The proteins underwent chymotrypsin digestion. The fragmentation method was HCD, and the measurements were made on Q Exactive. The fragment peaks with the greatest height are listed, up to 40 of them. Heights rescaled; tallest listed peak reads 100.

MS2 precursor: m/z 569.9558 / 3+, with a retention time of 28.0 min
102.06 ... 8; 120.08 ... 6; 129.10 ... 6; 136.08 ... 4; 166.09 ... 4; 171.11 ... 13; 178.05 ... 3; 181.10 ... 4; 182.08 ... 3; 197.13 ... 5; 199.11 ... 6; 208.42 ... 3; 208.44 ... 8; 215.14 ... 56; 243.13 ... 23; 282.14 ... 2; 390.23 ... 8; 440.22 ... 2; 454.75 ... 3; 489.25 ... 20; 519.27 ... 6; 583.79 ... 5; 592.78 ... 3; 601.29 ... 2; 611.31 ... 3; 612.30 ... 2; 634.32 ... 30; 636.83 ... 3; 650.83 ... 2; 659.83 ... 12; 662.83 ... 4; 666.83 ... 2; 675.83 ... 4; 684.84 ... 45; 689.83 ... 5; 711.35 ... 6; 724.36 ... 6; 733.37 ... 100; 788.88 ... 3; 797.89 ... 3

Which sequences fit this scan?
#1 LEPTTEEETRRTVF (0.99)

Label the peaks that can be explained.
E immonium 102.06; F immonium 120.08; y1 166.09; internal PT-CO 171.11; internal PT-H2O 181.10; internal PT 199.11; a2 215.14; b2 243.13; y6²⁺ 390.23; y7²⁺ 454.75; y12³⁺ 489.25; y8²⁺ 519.27; y9²⁺ 583.79; y10²⁺ 634.32; b11-H2O²⁺ 662.83; y11-H2O²⁺ 675.83; y11²⁺ 684.84; y12-H2O²⁺ 724.36; y12²⁺ 733.37; y13-H2O²⁺ 788.88; y13²⁺ 797.89